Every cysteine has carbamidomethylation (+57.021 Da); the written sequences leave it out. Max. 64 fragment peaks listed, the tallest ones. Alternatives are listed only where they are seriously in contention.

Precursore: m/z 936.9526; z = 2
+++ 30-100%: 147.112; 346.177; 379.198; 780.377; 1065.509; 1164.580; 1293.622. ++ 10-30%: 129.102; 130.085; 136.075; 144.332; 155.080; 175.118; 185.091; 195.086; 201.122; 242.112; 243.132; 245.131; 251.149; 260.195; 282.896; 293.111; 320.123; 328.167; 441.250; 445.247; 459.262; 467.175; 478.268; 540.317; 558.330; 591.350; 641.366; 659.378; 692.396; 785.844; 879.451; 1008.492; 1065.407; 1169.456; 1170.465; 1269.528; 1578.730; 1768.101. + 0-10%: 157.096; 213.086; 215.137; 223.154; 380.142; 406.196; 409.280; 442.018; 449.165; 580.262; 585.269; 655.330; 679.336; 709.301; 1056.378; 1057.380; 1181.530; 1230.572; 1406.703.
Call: SSYELEVGEVTSQTSTR
Estimated confidence: 90%
Molecular formula: C77H125N21O33; Mass error: +8.4 ppm; Explained intensity: 35%; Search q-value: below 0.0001; Source protein: Vacuolar protein sorting 13 homolog C (VPS13C, A0A671VVB0); Species: Sparus aurata; Order not fixed by the main ion series: S1-E4, S12-T16
Interpreted peaks: imm(Y) (136.075); y1 (175.118); b3-H2O (320.123); internal-SYE (380.142); internal-YEL (406.196); b4-H2O (449.165); b4 (467.175); b5 (580.262); y6 (679.336); b6 (709.301); y7 (780.377); y8 (879.451); y9 (1008.492); y10 (1065.509); y11 (1164.580); y12 (1293.622); y13 (1406.703)

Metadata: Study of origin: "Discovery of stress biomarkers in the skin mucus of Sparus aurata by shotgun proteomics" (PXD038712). The sample originates from Sparus aurata. Sample conditions: material: skin mucus; treatment: hypoxia. Proteins were proteolysed with trypsin. Mass spectrometer used: Q Exactive.